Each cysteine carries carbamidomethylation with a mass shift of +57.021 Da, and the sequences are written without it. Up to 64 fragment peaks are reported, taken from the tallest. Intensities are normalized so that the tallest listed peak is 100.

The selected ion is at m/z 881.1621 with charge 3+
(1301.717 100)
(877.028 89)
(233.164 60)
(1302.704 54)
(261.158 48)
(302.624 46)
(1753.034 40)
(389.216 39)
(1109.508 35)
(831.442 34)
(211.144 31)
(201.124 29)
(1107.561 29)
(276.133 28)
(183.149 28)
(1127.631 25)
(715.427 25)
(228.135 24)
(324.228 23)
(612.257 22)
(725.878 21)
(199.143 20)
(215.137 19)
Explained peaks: 831.442 y7; 1301.717 y11; 1753.034 y15; 877.028 y15++; 261.158 b2 +IF; 389.216 b3 +Q; 233.164 a2; 183.149 internal IP-CO; 211.144 internal IP; 228.135 internal NI; 276.133 internal FQ; 324.228 internal IPL
Suggested sequence: IFQASDNIPLIKPFLLNVQTQNK 60% or something unlisted 40%

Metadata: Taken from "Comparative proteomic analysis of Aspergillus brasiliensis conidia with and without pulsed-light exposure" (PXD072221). The material is from Aspergillus brasiliensis CBS 101740. Sample details: strain: CBS 101740; material: conidia; treatment: pulsed light; dose: 1.24 J/cm2. The proteins were cleaved with trypsin. The spectra were recorded on Q Exactive HF.